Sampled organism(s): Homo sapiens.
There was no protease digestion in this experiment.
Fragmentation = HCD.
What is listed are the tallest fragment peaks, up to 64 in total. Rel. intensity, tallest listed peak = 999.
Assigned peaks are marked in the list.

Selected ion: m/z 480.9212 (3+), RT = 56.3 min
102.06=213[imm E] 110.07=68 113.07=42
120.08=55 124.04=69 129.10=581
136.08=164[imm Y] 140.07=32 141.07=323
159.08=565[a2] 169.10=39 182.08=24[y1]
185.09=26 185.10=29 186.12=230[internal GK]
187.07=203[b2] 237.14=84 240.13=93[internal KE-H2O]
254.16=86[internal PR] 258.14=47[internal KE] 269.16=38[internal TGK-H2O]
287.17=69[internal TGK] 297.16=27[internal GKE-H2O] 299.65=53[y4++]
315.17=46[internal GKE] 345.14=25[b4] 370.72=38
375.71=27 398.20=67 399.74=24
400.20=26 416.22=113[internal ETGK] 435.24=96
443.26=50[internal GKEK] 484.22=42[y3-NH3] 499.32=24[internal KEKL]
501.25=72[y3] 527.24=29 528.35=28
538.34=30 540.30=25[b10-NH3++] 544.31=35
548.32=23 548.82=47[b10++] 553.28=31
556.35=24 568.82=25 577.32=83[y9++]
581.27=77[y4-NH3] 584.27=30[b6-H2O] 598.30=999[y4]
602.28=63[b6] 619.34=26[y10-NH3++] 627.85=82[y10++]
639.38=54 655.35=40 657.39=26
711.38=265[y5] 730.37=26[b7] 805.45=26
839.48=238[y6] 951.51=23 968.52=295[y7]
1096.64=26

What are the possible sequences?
{"GETGKEKLPRYY": "very high, 99%"}